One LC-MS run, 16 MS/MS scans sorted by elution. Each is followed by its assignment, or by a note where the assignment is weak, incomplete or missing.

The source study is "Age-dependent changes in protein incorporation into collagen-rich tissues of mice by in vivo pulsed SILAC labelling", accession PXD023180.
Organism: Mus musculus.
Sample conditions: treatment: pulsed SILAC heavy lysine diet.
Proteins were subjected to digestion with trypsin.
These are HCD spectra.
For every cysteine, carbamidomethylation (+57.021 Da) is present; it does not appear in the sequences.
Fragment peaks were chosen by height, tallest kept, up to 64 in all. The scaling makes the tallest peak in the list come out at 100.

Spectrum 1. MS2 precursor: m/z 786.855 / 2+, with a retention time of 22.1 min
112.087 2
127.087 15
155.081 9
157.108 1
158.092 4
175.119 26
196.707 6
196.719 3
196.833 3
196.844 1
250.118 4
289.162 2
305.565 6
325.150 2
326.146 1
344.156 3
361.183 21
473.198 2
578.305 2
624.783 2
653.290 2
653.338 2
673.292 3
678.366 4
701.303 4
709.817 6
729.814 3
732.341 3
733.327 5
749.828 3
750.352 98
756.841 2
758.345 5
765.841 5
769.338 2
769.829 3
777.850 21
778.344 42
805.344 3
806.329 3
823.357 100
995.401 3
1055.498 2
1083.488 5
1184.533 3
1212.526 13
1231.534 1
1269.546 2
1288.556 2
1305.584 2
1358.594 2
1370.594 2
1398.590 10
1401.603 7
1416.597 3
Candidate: GPP[Oxidation]GPRGDP[Oxidation]GYEGER, probability 75% / none of these, probability 25%
Peak annotations: 112.087 -> imm(R-NH3) | 127.087 -> a(2) | 155.081 -> b(2) | 157.108 -> y(1)-H2O | 158.092 -> y(1)-NH3 | 175.119 -> y(1) | 250.118 -> b(3)-H2O | 325.150 -> b(4) | 344.156 -> y(3)-NH3 | 361.183 -> y(3) | 473.198 -> y(4)-NH3 | 578.305 -> b(6) | 624.783 -> y(11)++ | 653.290 -> y(5) | 701.303 -> y(13)-NH3++ | 709.817 -> y(13)++ | 732.341 -> b(8)-H2O | 733.327 -> b(8)-NH3 | 749.828 -> y(14)-NH3++ | 750.352 -> b(8) | 758.345 -> y(14)++ | 777.850 -> parent-H2O++ | 778.344 -> parent-NH3++ | 805.344 -> y(7)-H2O | 806.329 -> y(7)-NH3 | 823.357 -> y(7) | 995.401 -> y(9) | 1083.488 -> b(11) | 1184.533 -> a(12) | 1212.526 -> b(12) | 1231.534 -> y(11)-NH3 | 1269.546 -> b(13) | 1288.556 -> y(12)-NH3 | 1305.584 -> y(12) | 1370.594 -> a(14) | 1398.590 -> b(14) | 1401.603 -> y(13)-NH3

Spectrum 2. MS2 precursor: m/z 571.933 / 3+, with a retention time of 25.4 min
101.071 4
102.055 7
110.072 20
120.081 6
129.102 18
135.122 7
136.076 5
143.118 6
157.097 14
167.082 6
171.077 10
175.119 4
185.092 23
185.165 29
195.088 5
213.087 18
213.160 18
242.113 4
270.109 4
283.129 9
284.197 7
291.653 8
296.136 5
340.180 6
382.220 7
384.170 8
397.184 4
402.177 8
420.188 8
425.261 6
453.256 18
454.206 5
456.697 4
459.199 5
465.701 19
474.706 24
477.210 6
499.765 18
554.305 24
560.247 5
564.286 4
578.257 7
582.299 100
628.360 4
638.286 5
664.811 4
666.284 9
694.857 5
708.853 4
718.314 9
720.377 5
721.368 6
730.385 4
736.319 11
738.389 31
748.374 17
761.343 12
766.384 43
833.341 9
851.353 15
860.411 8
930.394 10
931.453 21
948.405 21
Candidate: RPGAAEPSPDGTTGHTY, probability 99%
Share of listed intensity explained: 70%
Protein: Fibronectin (Fn1, P11276)
Peak annotations: 102.055 -> imm(E) | 110.072 -> imm(H) | 136.076 -> imm(Y) | 157.097 -> PS-CO internal | 167.082 -> PS-H2O internal | 185.092 -> PS internal | 195.088 -> GH internal | 213.087 -> PD internal | 270.109 -> PDG internal | 283.129 -> y(2) | 291.653 -> b(6)++ | 296.136 -> TGH internal | 340.180 -> b(7)++ | 382.220 -> b(4) | 397.184 -> TTGH internal | 402.177 -> y(3)-H2O | 420.188 -> y(3) | 425.261 -> a(5) | 453.256 -> b(5) | 459.199 -> y(4)-H2O | 465.701 -> y(9)-H2O++ | 474.706 -> y(9)++ | 477.210 -> y(4) | 554.305 -> a(6) | 560.247 -> y(5)-H2O | 564.286 -> b(6)-H2O | 578.257 -> y(5) | 582.299 -> b(6) | 718.314 -> y(7)-H2O | 736.319 -> y(7) | 738.389 -> a(8) | 748.374 -> b(8)-H2O | 766.384 -> b(8) | 833.341 -> y(8)-H2O | 851.353 -> y(8) | 930.394 -> y(9)-H2O | 948.405 -> y(9)

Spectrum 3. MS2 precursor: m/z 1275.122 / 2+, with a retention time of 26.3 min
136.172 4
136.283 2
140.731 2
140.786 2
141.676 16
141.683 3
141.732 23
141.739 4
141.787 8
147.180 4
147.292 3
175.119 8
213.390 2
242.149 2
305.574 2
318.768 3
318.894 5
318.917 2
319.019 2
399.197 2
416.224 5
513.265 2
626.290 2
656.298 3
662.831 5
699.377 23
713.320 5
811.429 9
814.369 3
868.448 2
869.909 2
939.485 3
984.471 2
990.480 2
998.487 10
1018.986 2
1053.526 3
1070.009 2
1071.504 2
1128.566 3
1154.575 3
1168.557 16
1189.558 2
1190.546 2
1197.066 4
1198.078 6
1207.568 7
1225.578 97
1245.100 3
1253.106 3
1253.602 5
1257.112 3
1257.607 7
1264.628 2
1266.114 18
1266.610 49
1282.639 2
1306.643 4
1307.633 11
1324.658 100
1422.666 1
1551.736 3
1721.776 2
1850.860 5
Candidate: GPSGLTGP[Oxidation]KGANGDP[Oxidation]GRP[Oxidation]GEP[Oxidation]GLP[Oxidation]GAR, probability 75% / none of these, probability 25%
Peak annotations: 175.119 -> y(1) | 242.149 -> P[Oxidation]K internal | 399.197 -> y(4)-NH3 | 416.224 -> y(4) | 513.265 -> b(6) | 626.290 -> P[Oxidation]GRP[Oxidation]GE internal | 662.831 -> y(13)++ | 699.377 -> y(7) | 811.429 -> b(9) | 868.448 -> b(10) | 869.909 -> y(18)++ | 939.485 -> b(11) | 990.480 -> y(20)++ | 998.487 -> y(10) | 1018.986 -> y(21)++ | 1053.526 -> b(12) | 1189.558 -> y(25)-NH3++ | 1198.078 -> y(25)++ | 1207.568 -> b(14)-H2O | 1225.578 -> b(14) | 1266.114 -> parent-H2O++ | 1266.610 -> parent-NH3++ | 1306.643 -> y(13)-H2O | 1307.633 -> y(13)-NH3 | 1324.658 -> y(13) | 1422.666 -> y(14)-NH3 | 1551.736 -> b(17) | 1721.776 -> y(18)-NH3 | 1850.860 -> b(20)

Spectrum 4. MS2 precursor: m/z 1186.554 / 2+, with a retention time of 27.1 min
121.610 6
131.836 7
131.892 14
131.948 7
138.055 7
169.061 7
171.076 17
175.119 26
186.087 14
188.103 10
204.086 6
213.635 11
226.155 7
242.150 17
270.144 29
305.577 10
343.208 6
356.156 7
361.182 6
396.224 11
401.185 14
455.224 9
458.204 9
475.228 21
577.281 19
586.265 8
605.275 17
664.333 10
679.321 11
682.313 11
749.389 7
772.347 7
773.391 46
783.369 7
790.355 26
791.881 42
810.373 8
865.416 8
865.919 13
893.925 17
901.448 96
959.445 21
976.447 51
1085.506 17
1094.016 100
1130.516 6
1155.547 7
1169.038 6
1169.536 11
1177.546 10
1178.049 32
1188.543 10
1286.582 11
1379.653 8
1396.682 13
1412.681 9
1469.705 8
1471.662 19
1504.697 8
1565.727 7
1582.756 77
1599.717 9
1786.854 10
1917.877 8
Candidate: GQP[Oxidation]GVMGFP[Oxidation]GPKGNDGAP[Oxidation]GKNGER, probability 75% / none of these, probability 25%
Peak annotations: 169.061 -> b(2)-NH3 | 171.076 -> P[Oxidation]G internal | 175.119 -> y(1) | 186.087 -> b(2) | 226.155 -> PK internal | 270.144 -> P[Oxidation]GV internal | 356.156 -> b(4) | 361.182 -> y(3) | 396.224 -> P[Oxidation]GPK internal | 401.185 -> P[Oxidation]GVM internal | 455.224 -> b(5) | 458.204 -> y(4)-NH3 | 475.228 -> y(4) | 586.265 -> b(6) | 605.275 -> P[Oxidation]GVMGF internal | 772.347 -> b(8)-H2O | 773.391 -> y(7) | 783.369 -> y(16)-NH3++ | 790.355 -> b(8) | 791.881 -> y(16)++ | 865.416 -> y(17)++ | 865.919 -> y(17)++ M+1 | 893.925 -> y(18)++ | 901.448 -> y(9) | 959.445 -> y(19)++ | 1085.506 -> y(22)-NH3++ | 1094.016 -> y(22)++ | 1130.516 -> y(11) | 1169.536 -> y(12)-H2O | 1177.546 -> parent-H2O++ | 1178.049 -> parent-NH3++ | 1412.681 -> y(14) | 1469.705 -> y(15) | 1471.662 -> b(15) | 1565.727 -> y(16)-NH3 | 1582.756 -> y(16) | 1599.717 -> b(17) | 1786.854 -> y(18) | 1917.877 -> y(19)

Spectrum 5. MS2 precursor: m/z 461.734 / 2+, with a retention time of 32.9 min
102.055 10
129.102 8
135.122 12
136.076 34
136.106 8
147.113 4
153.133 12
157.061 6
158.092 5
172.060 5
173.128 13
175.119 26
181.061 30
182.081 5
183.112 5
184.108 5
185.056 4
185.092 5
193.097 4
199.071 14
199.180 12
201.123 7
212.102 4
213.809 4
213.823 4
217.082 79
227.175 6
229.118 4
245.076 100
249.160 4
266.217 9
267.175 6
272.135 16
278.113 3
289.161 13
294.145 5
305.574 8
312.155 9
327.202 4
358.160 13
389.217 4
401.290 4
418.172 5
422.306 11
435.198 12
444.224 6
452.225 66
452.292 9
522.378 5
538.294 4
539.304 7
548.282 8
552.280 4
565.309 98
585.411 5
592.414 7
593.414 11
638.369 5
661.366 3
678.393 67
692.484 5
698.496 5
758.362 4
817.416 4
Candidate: DEILYNR, probability 99%
Share of listed intensity explained: 65%
Protein: Collagen alpha-1(X) chain (Col10a1, Q05306)
Peak annotations: 102.055 -> imm(E) | 136.076 -> imm(Y) | 158.092 -> y(1)-NH3 | 175.119 -> y(1) | 199.180 -> IL-CO internal | 217.082 -> a(2) | 227.175 -> IL internal | 245.076 -> b(2) | 272.135 -> y(2)-NH3 | 278.113 -> YN internal | 289.161 -> y(2) | 358.160 -> b(3) | 435.198 -> y(3)-NH3 | 452.225 -> y(3) | 548.282 -> y(4)-NH3 | 565.309 -> y(4) | 661.366 -> y(5)-NH3 | 678.393 -> y(5)

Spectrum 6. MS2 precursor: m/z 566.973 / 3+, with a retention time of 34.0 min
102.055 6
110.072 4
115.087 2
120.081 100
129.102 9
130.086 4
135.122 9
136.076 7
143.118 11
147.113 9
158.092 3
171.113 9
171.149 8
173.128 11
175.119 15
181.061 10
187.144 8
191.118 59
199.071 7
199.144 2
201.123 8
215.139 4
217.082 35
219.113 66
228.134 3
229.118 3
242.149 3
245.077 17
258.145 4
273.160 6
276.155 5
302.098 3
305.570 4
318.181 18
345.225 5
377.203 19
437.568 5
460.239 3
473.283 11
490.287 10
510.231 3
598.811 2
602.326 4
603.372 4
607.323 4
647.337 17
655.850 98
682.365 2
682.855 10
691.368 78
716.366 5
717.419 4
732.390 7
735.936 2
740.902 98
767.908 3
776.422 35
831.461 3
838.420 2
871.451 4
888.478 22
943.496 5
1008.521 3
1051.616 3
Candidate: FAVAPNRNLNEQGLR, probability 99%
Share of listed intensity explained: 72%
Protein: Collagen alpha-2(VI) chain (Col6a2, Q02788)
Peak annotations: 102.055 -> imm(E) | 120.081 -> imm(F) | 143.118 -> AV-CO internal | 158.092 -> y(1)-NH3 | 171.113 -> AV internal | 175.119 -> y(1) | 191.118 -> a(2) | 219.113 -> b(2) | 228.134 -> NL internal | 242.149 -> AVA internal | 318.181 -> b(3) | 345.225 -> y(3) | 473.283 -> y(4) | 598.811 -> y(10)-NH3++ | 602.326 -> y(5) | 607.323 -> y(10)++ | 647.337 -> y(11)-NH3++ | 655.850 -> y(11)++ | 682.365 -> y(12)-H2O++ | 682.855 -> y(12)-NH3++ | 691.368 -> y(12)++ | 716.366 -> y(6) | 732.390 -> y(13)-NH3++ | 740.902 -> y(13)++ | 767.908 -> y(14)-NH3++ | 776.422 -> y(14)++ | 943.496 -> y(8)

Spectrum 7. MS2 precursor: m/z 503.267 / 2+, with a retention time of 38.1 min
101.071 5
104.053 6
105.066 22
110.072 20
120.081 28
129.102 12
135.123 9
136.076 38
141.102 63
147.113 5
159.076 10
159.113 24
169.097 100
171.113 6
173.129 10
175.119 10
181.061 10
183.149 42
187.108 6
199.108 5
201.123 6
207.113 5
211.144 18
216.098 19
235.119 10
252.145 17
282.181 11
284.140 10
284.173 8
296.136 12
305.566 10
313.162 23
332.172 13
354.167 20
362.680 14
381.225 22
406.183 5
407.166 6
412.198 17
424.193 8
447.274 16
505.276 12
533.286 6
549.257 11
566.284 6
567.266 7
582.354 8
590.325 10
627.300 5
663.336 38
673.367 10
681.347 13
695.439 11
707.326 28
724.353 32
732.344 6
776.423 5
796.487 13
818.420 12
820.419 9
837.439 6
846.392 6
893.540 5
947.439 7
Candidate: APLPWQHR[Deamidated], probability 90%
Share of listed intensity explained: 40%
Protein: Basement membrane-specific heparan sulfate proteoglycan core protein (Hspg2, Q05793)
Peak annotations: 101.071 -> imm(Q) | 110.072 -> imm(H) | 141.102 -> a(2) | 159.076 -> y(1)-NH3 | 169.097 -> b(2) | 282.181 -> b(3) | 296.136 -> y(2)-NH3 | 313.162 -> y(2) | 354.167 -> y(5)-NH3++ | 362.680 -> y(5)++ | 412.198 -> PWQ internal | 424.193 -> y(3)-NH3 | 549.257 -> PWQH internal | 627.300 -> y(4) | 707.326 -> y(5)-NH3 | 724.353 -> y(5) | 837.439 -> y(6)

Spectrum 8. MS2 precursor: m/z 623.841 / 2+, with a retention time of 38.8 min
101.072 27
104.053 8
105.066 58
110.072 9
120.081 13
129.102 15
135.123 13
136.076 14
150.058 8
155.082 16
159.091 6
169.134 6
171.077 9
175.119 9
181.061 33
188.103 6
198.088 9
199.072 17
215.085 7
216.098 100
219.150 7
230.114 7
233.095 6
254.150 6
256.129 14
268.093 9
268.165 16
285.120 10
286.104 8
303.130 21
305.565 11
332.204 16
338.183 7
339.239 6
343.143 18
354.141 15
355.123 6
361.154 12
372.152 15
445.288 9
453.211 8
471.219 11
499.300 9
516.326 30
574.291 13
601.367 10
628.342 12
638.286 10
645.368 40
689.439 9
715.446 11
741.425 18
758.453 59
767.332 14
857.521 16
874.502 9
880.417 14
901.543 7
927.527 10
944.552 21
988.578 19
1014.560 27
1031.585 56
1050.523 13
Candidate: SQSSVLEAIR[Deamidated]R, probability 80% / SQSSVLEAIRR[Deamidated], probability 10%
Localization is not certain.
Protein: Collagen alpha-3(VI) chain (Col6a3, E9PWQ3)
Peak annotations, taking the likeliest candidate: 101.072 -> imm(Q) | 175.119 -> y(1) | 188.103 -> a(2) | 198.088 -> b(2)-H2O | 199.072 -> b(2)-NH3 | 216.098 -> b(2) | 285.120 -> b(3)-H2O | 286.104 -> b(3)-NH3 | 303.130 -> b(3) | 332.204 -> y(2) | 372.152 -> b(4)-H2O | 445.288 -> y(3) | 471.219 -> b(5)-H2O | 499.300 -> y(4)-NH3 | 516.326 -> y(4) | 628.342 -> y(5)-NH3 | 645.368 -> y(5) | 741.425 -> y(6)-NH3 | 758.453 -> y(6) | 857.521 -> y(7) | 927.527 -> y(8)-NH3 | 944.552 -> y(8) | 1014.560 -> y(9)-NH3 | 1031.585 -> y(9)

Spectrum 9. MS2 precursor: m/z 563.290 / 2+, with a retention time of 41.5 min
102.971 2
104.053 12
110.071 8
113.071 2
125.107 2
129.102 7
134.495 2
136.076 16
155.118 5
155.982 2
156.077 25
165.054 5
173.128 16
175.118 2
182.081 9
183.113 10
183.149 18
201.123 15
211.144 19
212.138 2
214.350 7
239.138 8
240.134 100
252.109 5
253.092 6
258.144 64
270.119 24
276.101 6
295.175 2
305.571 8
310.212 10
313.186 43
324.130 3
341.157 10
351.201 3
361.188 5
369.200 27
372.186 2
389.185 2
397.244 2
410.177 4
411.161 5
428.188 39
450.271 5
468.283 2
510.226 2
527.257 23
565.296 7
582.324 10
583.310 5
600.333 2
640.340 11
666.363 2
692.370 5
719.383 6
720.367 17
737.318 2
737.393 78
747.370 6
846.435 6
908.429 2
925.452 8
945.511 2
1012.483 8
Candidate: LSGMPLVSANH, probability 99%
Share of listed intensity explained: 78%
Protein: Collagen alpha-1(X) chain (Col10a1, Q05306)
Peak annotations: 104.053 -> imm(M) | 110.071 -> imm(H) | 156.077 -> y(1) | 173.128 -> a(2) | 183.113 -> b(2)-H2O | 183.149 -> PL-CO internal | 201.123 -> b(2) | 211.144 -> PL internal | 240.134 -> b(3)-H2O | 252.109 -> y(2)-H2O | 253.092 -> y(2)-NH3 | 258.144 -> b(3) | 270.119 -> y(2) | 276.101 -> SGM internal | 310.212 -> PLV internal | 324.130 -> y(3)-NH3 | 341.157 -> y(3) | 361.188 -> a(4) | 369.200 -> y(7)++ | 372.186 -> VSAN internal | 389.185 -> b(4) | 397.244 -> PLVS internal | 410.177 -> y(4)-H2O | 411.161 -> y(4)-NH3 | 428.188 -> y(4) | 468.283 -> PLVSA internal | 510.226 -> y(5)-NH3 | 527.257 -> y(5) | 582.324 -> PLVSAN internal | 640.340 -> y(6) | 719.383 -> y(7)-H2O | 720.367 -> y(7)-NH3 | 737.393 -> y(7) | 908.429 -> y(9)-NH3 | 925.452 -> y(9) | 1012.483 -> y(10)

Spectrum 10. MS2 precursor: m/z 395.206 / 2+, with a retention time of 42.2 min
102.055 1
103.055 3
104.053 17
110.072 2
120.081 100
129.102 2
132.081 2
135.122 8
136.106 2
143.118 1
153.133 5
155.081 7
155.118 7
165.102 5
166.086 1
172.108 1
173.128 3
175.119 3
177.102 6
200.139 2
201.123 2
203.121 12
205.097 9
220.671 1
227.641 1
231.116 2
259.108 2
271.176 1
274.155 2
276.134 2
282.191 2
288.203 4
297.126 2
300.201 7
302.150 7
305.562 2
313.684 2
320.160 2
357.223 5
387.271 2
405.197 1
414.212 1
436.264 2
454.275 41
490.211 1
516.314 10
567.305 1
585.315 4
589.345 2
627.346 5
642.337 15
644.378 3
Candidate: FGMPGFK[Label:13C(6)], probability 99%
Share of listed intensity explained: 72%
Protein: AHNAK nucleoprotein (Ahnak, E9Q616)
Peak annotations: 104.053 -> imm(M) | 120.081 -> imm(F) | 135.122 -> y(1)-H2O | 136.106 -> y(1)-NH3 | 153.133 -> y(1) | 155.081 -> PG internal | 177.102 -> a(2) | 205.097 -> b(2) | 227.641 -> y(4)++ | 282.191 -> y(2)-H2O | 300.201 -> y(2) | 302.150 -> PGF internal | 357.223 -> y(3) | 436.264 -> y(4)-H2O | 454.275 -> y(4) | 490.211 -> b(5) | 585.315 -> y(5) | 642.337 -> y(6)

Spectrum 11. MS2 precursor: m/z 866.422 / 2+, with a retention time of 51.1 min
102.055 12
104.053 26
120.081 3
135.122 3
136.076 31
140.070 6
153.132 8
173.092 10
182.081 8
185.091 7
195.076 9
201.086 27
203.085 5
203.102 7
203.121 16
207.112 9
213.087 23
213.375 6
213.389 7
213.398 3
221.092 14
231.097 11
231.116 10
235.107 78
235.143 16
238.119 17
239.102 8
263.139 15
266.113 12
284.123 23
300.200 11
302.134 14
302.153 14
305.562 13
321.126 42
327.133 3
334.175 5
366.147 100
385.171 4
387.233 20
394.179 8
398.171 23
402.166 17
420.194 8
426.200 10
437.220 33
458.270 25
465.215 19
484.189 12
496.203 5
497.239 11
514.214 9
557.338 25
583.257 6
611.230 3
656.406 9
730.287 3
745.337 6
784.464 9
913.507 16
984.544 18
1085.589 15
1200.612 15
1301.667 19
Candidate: ETAETDTAEQVVASFK[Label:13C(6)], probability 99%
Share of listed intensity explained: 30%
Protein: Alpha-actinin-3 (Actn3, O88990)
Peak annotations: 102.055 -> a(1) | 120.081 -> imm(F) | 135.122 -> y(1)-H2O | 153.132 -> y(1) | 203.102 -> a(2) | 213.087 -> b(2)-H2O | 231.097 -> b(2) | 284.123 -> b(3)-H2O | 300.200 -> y(2) | 302.134 -> b(3) | 387.233 -> y(3) | 458.270 -> y(4) | 514.214 -> b(5)-H2O | 557.338 -> y(5) | 656.406 -> y(6) | 730.287 -> b(7)-H2O | 784.464 -> y(7) | 913.507 -> y(8) | 984.544 -> y(9) | 1085.589 -> y(10) | 1200.612 -> y(11) | 1301.667 -> y(12)

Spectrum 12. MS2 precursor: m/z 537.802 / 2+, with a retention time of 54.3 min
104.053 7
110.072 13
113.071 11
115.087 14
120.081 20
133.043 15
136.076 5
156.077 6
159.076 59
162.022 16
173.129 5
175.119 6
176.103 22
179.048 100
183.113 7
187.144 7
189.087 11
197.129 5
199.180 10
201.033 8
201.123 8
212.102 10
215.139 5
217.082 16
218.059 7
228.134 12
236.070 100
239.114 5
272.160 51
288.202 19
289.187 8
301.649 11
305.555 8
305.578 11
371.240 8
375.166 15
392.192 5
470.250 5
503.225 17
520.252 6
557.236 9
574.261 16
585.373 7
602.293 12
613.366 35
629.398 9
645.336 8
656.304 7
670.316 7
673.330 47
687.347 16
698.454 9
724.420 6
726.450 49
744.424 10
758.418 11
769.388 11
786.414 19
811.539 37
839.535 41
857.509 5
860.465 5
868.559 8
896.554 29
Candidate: TLRLELLGC, probability 99%
Share of listed intensity explained: 43%
Protein: Lactadherin (Mfge8, P21956)
Peak annotations: 133.043 -> imm(C(cam)) | 179.048 -> y(1) | 187.144 -> a(2) | 197.129 -> b(2)-H2O | 215.139 -> b(2) | 218.059 -> y(2)-H2O | 236.070 -> y(2) | 371.240 -> b(3) | 585.373 -> a(5) | 613.366 -> b(5) | 698.454 -> a(6) | 726.450 -> b(6) | 811.539 -> a(7) | 839.535 -> b(7) | 860.465 -> y(7) | 868.559 -> a(8) | 896.554 -> b(8)

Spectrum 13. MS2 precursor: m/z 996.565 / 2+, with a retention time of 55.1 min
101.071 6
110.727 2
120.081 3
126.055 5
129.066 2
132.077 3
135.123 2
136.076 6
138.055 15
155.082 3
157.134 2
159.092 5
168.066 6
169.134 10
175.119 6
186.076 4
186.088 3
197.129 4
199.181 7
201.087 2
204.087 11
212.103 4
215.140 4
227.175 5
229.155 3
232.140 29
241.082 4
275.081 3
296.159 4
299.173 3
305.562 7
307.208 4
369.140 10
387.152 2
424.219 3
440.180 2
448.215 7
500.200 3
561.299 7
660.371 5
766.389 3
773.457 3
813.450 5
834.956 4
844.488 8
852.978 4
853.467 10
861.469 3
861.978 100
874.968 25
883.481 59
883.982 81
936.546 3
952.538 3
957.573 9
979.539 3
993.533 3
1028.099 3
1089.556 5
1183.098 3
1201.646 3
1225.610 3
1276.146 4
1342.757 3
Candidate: LLPPTQNNR[Deamidated]IALVITDGR, probability 80% / LLPPTQNN[Deamidated]RIALVITDGR, probability 10% / LLPPTQN[Deamidated]NRIALVITDGR, probability 5%
Localization is not certain.
Protein: Collagen alpha-1(VI) chain (Col6a1, Q04857)
Peak annotations, taking the likeliest candidate: 101.071 -> imm(Q) | 175.119 -> y(1) | 199.181 -> a(2) | 227.175 -> b(2) | 232.140 -> y(2) | 296.159 -> PPT internal | 424.219 -> PPTQ internal | 448.215 -> y(4) | 561.299 -> y(5) | 660.371 -> y(6) | 773.457 -> y(7) | 834.956 -> y(15)++ | 844.488 -> y(8) | 874.968 -> y(16)-NH3++ | 883.481 -> y(16)++ | 883.982 -> y(16)++ M+1 | 957.573 -> y(9)

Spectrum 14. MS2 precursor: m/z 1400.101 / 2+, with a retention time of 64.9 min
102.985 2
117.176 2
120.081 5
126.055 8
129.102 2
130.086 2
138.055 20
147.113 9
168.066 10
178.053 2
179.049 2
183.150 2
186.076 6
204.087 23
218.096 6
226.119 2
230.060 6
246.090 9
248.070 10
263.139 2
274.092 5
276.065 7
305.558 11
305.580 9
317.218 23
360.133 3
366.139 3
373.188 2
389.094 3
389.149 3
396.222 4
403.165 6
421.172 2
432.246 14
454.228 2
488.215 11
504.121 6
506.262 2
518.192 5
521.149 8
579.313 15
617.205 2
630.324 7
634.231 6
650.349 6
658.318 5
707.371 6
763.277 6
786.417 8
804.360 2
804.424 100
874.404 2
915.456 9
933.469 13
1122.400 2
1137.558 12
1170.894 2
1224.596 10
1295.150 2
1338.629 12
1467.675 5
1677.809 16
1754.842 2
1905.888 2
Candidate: NMN[Deamidated]CIEMGGNPLENSGFEPGAFDGLK, probability 90% / N[Deamidated]MNCIEMGGNPLENSGFEPGAFDGLK, probability 5%
Localization is not certain.
Share of listed intensity explained: 72%
Protein: Biglycan (Bgn, P28653)
Peak annotations, taking the likeliest candidate: 120.081 -> imm(F) | 129.102 -> y(1)-H2O | 130.086 -> y(1)-NH3 | 147.113 -> y(1) | 218.096 -> a(2) | 226.119 -> PGA internal | 246.090 -> b(2) | 248.070 -> N[Deamidated]C-CO internal | 276.065 -> N[Deamidated]C internal | 317.218 -> y(3) | 360.133 -> MGGN internal | 373.188 -> PGAF internal | 389.149 -> N[Deamidated]CI internal | 403.165 -> CIE internal | 421.172 -> SGFE internal | 432.246 -> y(4) | 454.228 -> NPLE internal | 488.215 -> PGAFD internal | 504.121 -> b(4)-NH3 | 518.192 -> N[Deamidated]CIE internal | 521.149 -> b(4) | 579.313 -> y(5) | 617.205 -> b(5)-NH3 | 634.231 -> b(5) | 650.349 -> y(6) | 707.371 -> y(7) | 763.277 -> b(6) | 786.417 -> y(8)-H2O | 804.424 -> y(8) | 915.456 -> y(9)-H2O | 933.469 -> y(9) | 1122.400 -> b(10) | 1137.558 -> y(11) | 1224.596 -> y(12) | 1338.629 -> y(13) | 1467.675 -> y(14) | 1677.809 -> y(16) | 1905.888 -> y(19)

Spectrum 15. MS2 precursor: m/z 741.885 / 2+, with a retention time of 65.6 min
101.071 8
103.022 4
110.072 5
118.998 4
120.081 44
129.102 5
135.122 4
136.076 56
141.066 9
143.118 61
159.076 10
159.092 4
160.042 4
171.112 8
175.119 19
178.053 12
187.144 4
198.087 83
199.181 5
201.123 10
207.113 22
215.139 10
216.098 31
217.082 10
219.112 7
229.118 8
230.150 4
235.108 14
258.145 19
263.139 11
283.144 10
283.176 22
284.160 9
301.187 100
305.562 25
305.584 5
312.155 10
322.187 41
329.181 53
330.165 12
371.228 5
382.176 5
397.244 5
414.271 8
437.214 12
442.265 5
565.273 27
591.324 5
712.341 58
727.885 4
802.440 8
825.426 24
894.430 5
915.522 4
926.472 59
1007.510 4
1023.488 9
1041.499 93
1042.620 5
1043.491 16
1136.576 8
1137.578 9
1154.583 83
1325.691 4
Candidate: ASGIIDTLFQDRF, probability 99%
Share of listed intensity explained: 75%
Protein: Clusterin (Clu, Q06890)
Peak annotations: 101.071 -> imm(Q) | 120.081 -> imm(F) | 141.066 -> b(2)-H2O | 143.118 -> GI-CO internal | 159.076 -> b(2) | 171.112 -> GI internal | 187.144 -> TL-CO internal | 198.087 -> b(3)-H2O | 201.123 -> ID-CO internal | 215.139 -> TL internal | 216.098 -> b(3) | 217.082 -> DT internal | 229.118 -> ID internal | 258.145 -> SGI internal | 301.187 -> a(4) | 312.155 -> IDT-H2O internal | 322.187 -> y(2) | 329.181 -> b(4) | 330.165 -> IDT internal | 371.228 -> SGII internal | 414.271 -> a(5) | 437.214 -> y(3) | 442.265 -> b(5) | 565.273 -> y(4) | 712.341 -> y(5) | 825.426 -> y(6) | 926.472 -> y(7) | 1023.488 -> y(8)-H2O | 1041.499 -> y(8) | 1136.576 -> y(9)-H2O | 1137.578 -> y(9)-H2O M+1 | 1154.583 -> y(9)

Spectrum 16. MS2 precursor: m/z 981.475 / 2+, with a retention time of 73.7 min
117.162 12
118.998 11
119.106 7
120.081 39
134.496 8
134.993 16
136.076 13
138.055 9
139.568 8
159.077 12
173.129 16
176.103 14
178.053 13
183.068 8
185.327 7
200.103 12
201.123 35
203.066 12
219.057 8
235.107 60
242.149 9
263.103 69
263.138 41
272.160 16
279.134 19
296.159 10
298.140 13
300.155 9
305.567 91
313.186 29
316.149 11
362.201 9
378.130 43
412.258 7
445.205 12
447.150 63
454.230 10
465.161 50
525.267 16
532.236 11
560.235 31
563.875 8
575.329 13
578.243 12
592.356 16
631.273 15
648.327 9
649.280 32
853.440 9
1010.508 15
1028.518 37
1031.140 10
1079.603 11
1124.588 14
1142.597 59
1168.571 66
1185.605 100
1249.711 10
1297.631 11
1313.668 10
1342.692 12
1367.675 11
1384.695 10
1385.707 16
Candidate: DFDSLAQPSFFDRFIR[Deamidated], probability 85% / none of these, probability 15%
Share of listed intensity explained: 60%
Protein: Collagen alpha-2(VI) chain (Col6a2, Q02788)
Peak annotations: 120.081 -> imm(F) | 159.077 -> y(1)-NH3 | 173.129 -> SL-CO internal | 176.103 -> y(1) | 200.103 -> AQ internal | 201.123 -> SL internal | 203.066 -> DS internal | 235.107 -> a(2) | 263.103 -> b(2) | 272.160 -> y(2)-NH3 | 298.140 -> DSL-H2O internal | 313.186 -> LAQ internal | 316.149 -> DSL internal | 378.130 -> b(3) | 447.150 -> b(4)-H2O | 465.161 -> b(4) | 560.235 -> b(5)-H2O | 575.329 -> y(4)-NH3 | 578.243 -> b(5) | 592.356 -> y(4) | 631.273 -> b(6)-H2O | 648.327 -> y(10)-H2O++ | 649.280 -> b(6) | 1168.571 -> y(9)-NH3 | 1185.605 -> y(9) | 1313.668 -> y(10) | 1367.675 -> y(11)-NH3 | 1384.695 -> y(11) | 1385.707 -> y(11) M+1